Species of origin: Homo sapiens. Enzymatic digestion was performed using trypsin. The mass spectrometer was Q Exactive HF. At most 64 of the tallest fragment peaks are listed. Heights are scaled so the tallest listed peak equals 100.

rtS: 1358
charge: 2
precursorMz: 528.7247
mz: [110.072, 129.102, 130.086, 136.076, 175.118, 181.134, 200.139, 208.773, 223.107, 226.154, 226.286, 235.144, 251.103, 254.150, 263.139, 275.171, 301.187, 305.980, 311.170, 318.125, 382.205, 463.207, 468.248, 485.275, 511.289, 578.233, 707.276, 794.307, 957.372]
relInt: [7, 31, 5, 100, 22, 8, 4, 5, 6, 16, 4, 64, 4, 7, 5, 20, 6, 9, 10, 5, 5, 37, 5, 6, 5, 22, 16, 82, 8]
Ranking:
- VYSEDGAC[Carbamidomethyl]R (0.99)
Calculated mass: 1055.4342 Da
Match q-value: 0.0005
Source protein: Growth factor receptor-bound protein 7 (GRB7, Q14451)
Protein's organism: Homo sapiens
Order not fixed by the main ion series: G6-C8
Peak identities:
| m/z | ion |
|---|---|
| 136.076 | imm. Y |
| 175.118 | y1 |
| 223.107 | internal-YS-CO |
| 235.144 | a2 |
| 251.103 | internal-YS |
| 263.139 | b2 |
| 318.125 | y2-NH3 |
| 463.207 | y4 |
| 578.233 | y5 |
| 707.276 | y6 |
| 794.307 | y7 |
| 957.372 | y8 |